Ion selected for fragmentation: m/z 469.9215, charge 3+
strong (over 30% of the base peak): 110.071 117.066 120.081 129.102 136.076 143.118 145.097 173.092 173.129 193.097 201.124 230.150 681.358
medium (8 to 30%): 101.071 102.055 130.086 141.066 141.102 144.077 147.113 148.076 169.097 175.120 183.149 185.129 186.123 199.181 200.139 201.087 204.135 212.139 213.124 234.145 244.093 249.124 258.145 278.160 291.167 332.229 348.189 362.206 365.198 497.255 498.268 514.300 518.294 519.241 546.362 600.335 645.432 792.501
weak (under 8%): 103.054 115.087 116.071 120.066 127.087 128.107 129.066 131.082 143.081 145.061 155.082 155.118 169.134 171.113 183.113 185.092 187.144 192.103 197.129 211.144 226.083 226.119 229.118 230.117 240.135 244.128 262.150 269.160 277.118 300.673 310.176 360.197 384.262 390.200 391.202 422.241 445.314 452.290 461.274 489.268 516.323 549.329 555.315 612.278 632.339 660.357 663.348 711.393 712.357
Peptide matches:
- TAAENEFVTLK(cam)K - 75%
Peak annotations: 147.113 y1 | 332.229 y2 | 445.314 y3 | 546.362 y4 | 645.432 y5 | 792.501 y6 | 461.274 y7^2 | 518.294 y8^2 | 173.092 b2 | 244.128 b3 | 129.102 y1-H2O | 130.086 y1-NH3 | 155.082 b2-H2O | 226.119 b3-H2O | 145.097 a2 | 102.055 imm. E | 120.081 imm. F

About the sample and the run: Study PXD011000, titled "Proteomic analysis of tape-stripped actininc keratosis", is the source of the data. The biological material was derived from Homo sapiens. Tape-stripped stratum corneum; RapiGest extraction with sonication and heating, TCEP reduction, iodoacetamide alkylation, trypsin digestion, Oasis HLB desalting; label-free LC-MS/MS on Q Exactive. The sample: material: skin stratum corneum (tape strip); clinical group: actinic keratosis lesion. The digestion used trypsin. Which instrument and fragmentation? Q Exactive and HCD.